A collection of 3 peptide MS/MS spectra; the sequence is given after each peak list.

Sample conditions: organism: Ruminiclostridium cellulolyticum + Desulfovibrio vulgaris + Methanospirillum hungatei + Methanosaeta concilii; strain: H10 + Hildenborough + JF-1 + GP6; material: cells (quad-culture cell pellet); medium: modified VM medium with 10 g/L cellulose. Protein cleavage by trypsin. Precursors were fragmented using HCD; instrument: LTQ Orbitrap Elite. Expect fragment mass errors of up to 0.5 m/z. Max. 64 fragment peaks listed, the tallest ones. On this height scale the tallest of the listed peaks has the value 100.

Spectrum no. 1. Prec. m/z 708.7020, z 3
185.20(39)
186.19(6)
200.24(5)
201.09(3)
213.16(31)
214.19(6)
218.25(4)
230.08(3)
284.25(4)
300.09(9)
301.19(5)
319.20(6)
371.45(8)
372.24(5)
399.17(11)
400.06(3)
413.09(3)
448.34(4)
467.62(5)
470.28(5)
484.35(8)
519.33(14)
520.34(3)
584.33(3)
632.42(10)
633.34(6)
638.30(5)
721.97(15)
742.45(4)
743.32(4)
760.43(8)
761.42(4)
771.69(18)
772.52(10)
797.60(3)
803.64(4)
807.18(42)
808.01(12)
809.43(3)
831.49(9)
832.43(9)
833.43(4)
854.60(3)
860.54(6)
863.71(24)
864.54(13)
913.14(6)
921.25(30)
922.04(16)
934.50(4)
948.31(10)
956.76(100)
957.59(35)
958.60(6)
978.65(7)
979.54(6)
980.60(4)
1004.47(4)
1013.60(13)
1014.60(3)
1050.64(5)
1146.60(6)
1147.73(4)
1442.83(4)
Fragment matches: 218.25 y2 +AK, 319.20 y3 +T, 448.34 y4 +E, 519.33 y5 +A, 632.42 y6 +L, 760.43 y7 +Q, 831.49 y8 +A, 978.65 y9 +F, 1442.83 y14, 721.97 y14^2, 771.69 y15^2 +V, 807.18 y16^2 +A, 863.71 y17^2 +L, 921.25 y18^2 +D, 956.76 y19^2 +A, 213.16 b2 +VL, 284.25 b3 +A, 399.17 b4 +D, 1004.47 b10, 1146.60 b12 +AA, 803.64 b16^2, 742.45 y7-H2O, 854.60 y17-H2O^2, 185.20 a2, 484.35 a5, 400.06 b4+i, 520.34 y5+i, 761.42 y7+i, 1147.73 b12+i
Shortlist:
- VLADLAVNDAAAFAQLAETAK and a sodium ion in place of a proton (+21.982 Da), position not fixed by the fragments - 90%

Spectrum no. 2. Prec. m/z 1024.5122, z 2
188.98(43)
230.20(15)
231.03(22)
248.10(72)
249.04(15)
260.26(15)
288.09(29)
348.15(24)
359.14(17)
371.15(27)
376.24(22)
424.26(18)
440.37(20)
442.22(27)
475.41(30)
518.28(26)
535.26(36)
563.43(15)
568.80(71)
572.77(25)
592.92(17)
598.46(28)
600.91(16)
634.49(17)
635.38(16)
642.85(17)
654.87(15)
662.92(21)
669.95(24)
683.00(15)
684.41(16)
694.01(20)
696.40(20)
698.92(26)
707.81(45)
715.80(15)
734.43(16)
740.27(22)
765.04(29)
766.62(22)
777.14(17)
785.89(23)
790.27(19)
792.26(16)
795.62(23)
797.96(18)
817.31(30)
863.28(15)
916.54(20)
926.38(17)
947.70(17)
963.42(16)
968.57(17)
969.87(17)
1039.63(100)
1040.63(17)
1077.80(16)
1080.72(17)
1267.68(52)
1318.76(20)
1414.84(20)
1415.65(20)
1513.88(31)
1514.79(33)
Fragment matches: 248.10 y2 +ND, 535.26 y5 +MGV, 440.37 b4, 598.46 b6 +SA, 968.57 b10, 1039.63 b11 +A, 568.80 b12^2 +P, 1267.68 b13 +M, 1414.84 b14 +F, 707.81 b14^2, 1513.88 b15 +V, 230.20 y2-H2O, 231.03 y2-NH3, 518.28 y5-NH3, 634.49 b13^2 or y6, 1040.63 b11+i, 1415.65 b14+i, 1514.79 b15+i
Shortlist:
- KVVISAPSADAPMFVMGVND - 90%
Molecular formula: C90H146N22O28S2; Bond coverage: 9 of 19; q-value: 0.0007; Cleavage: one end was not made by the enzyme; Order not fixed by the main ion series: K1-I4, S5-A6, P7-D10, M16-V18, N19-D20

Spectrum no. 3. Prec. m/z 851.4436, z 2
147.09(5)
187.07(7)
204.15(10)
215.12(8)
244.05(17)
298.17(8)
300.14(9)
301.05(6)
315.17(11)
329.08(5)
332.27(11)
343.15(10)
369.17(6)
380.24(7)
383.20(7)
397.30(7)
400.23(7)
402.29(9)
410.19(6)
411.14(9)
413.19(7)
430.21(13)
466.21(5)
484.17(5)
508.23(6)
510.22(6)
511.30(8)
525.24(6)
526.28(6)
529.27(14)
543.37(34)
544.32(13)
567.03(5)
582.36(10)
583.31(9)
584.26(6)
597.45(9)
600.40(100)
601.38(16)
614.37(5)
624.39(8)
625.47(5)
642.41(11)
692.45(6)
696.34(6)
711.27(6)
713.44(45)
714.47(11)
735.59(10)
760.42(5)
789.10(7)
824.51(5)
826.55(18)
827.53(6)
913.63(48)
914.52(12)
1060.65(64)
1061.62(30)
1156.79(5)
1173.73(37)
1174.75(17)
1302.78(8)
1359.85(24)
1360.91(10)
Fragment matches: 147.09 y1 +K, 204.15 y2 +G, 332.27 y4 +GA, 543.37 y6 +PN, 600.40 y7 +G, 713.44 y8 +L, 826.55 y9 +L, 913.63 y10 +S, 1060.65 y11 +F, 1173.73 y12 +I, 1302.78 y13 +E, 1359.85 y14 +G, 215.12 b2 +VN(+0.98), 343.15 b3 +Q, 400.23 b4 +G, 529.27 b5 +E, 642.41 b6 +I, 582.36 y7-H2O, 696.34 y8-NH3, 1156.79 y12-NH3, 735.59 y15-H2O^2, 383.20 b4-NH3, 511.30 b5-H2O, 624.39 b6-H2O, 614.37 a6, 315.17 a3 or y4-NH3, 544.32 y6+i, 601.38 y7+i, 714.47 y8+i, 827.53 y9+i, 914.52 y10+i, 1061.62 y11+i, 1174.75 y12+i, 1360.91 y14+i
Shortlist:
- VN(+0.98)QGEIFSLLGPNGAGK - 95%
Molecular formula: C75H120N20O25; Bond coverage: 13 of 16; Order not fixed by the main ion series: V1-N2, P12-N13, G14-A15